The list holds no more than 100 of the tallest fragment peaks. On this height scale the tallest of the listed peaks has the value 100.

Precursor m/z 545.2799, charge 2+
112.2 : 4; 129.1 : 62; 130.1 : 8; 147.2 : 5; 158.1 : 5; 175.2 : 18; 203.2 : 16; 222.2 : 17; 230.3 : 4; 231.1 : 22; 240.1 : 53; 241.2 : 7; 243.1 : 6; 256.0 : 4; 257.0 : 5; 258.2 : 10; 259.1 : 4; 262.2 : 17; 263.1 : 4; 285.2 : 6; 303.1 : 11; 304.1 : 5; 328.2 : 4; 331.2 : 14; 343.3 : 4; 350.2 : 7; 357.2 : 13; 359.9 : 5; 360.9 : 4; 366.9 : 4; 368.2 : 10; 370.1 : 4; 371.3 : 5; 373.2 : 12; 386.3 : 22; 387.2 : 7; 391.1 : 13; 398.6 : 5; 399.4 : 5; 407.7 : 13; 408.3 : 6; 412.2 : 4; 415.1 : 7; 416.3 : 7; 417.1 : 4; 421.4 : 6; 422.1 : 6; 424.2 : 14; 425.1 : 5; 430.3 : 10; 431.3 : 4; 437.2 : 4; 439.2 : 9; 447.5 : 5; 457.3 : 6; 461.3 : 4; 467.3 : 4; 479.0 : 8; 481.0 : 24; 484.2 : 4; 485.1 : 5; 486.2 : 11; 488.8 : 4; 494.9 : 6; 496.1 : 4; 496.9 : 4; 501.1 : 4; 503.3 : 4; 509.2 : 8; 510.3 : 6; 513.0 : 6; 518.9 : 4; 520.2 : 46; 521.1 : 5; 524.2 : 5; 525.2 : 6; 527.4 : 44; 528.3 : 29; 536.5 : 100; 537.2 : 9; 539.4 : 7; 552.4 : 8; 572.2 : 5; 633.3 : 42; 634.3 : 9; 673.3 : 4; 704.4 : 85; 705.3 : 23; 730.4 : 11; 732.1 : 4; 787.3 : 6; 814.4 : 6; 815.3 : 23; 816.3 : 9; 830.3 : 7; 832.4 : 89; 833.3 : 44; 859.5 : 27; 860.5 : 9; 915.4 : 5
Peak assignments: y1 175.2, y2 262.2, y3 391.1, y4 520.2, y5 633.3, y6 704.4, y7 832.4, y8++ 481.0, b2 258.2, b3 386.3, b4 457.3, b8 915.4, y1-NH3 158.1, y3-H2O 373.2, y7-H2O 814.4, y7-NH3 815.3, b2-H2O 240.1, b3-H2O 368.2, b4-H2O 439.2, b5-H2O 552.4, prec-H2O++ 536.5, b3 13C 387.2, y4 13C 521.1, y5 13C 634.3, y6 13C 705.3, y7-NH3 13C 816.3, y7 13C 833.3
Ranking: {"EKQAIEESR": 0.99}
Precursor error: -0.9 ppm
Bond coverage: 8 of 8
Protein: OTU domain-containing protein 4 (Otud4, B2RRE7)
Species: Mus musculus
Precursor neutral mass: 1088.545 Da
Stretches of unproven order: none

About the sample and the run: The sample was taken from Mus musculus. Conditions of this sample: material: foetal testis; time: embryonic day 16.5; genotype: wild type; treatment: benzonase; extract: anti-HA immunoprecipitation. The peptides result from digestion with trypsin. Tandem mass spectra were obtained on Orbitrap Fusion Lumos by means of HCD fragmentation. Low-resolution MS/MS; allow 0.5 m/z on fragment masses.